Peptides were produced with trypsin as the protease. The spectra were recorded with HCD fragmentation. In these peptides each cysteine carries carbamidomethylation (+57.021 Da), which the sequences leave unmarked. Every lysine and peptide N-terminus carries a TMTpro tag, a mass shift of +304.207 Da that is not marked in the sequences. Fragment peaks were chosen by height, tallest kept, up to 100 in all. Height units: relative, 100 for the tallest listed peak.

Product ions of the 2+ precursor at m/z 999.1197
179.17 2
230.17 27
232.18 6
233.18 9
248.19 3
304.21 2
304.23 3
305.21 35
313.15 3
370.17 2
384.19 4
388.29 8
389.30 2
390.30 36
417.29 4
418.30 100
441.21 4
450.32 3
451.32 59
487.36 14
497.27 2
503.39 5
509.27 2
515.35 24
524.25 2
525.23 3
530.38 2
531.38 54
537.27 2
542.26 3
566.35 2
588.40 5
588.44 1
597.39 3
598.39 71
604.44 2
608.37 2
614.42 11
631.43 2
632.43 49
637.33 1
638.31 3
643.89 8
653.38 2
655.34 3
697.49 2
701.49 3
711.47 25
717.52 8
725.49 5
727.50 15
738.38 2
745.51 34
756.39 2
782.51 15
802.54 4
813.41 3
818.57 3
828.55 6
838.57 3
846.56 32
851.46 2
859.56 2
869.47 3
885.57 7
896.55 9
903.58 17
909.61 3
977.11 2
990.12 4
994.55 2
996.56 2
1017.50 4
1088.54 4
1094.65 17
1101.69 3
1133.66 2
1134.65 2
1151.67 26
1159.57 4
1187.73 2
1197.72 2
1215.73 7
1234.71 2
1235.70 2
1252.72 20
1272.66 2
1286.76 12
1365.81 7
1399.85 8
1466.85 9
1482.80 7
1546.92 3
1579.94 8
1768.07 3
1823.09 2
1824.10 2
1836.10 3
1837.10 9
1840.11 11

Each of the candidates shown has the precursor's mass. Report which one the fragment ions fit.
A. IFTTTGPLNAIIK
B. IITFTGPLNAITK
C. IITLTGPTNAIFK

Candidate C.

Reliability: 0.99
Marked peaks:
m/z 305.21: intact tag
m/z 313.15: int(PTN)
m/z 370.17: int(GPTN)
m/z 384.19: int(PTNA)
m/z 390.30: a_1
m/z 418.30: b_1
m/z 451.32: y_1
m/z 497.27: int(PTNAI)
m/z 503.39: a_2
m/z 531.38: b_2
m/z 598.39: y_2
m/z 604.44: a_3
m/z 614.42: b_3-18
m/z 632.43: b_3
m/z 711.47: y_3
m/z 717.52: a_4
m/z 727.50: b_4-18
m/z 745.51: b_4
m/z 782.51: y_4
m/z 818.57: a_5
m/z 828.55: b_5-18
m/z 846.56: b_5
m/z 885.57: b_6-18
m/z 896.55: y_5
m/z 903.58: b_6
m/z 990.12: precursor-18^2
m/z 1094.65: y_7
m/z 1101.69: b_8
m/z 1133.66: y_8-18
m/z 1134.65: y_8-17
m/z 1151.67: y_8
m/z 1187.73: a_9
m/z 1197.72: b_9-18
m/z 1215.73: b_9
m/z 1234.71: y_9-18
m/z 1235.70: y_9-17
m/z 1252.72: y_9
m/z 1286.76: b_10
m/z 1365.81: y_10
m/z 1399.85: b_11
m/z 1466.85: y_11
m/z 1546.92: b_12
m/z 1579.94: y_12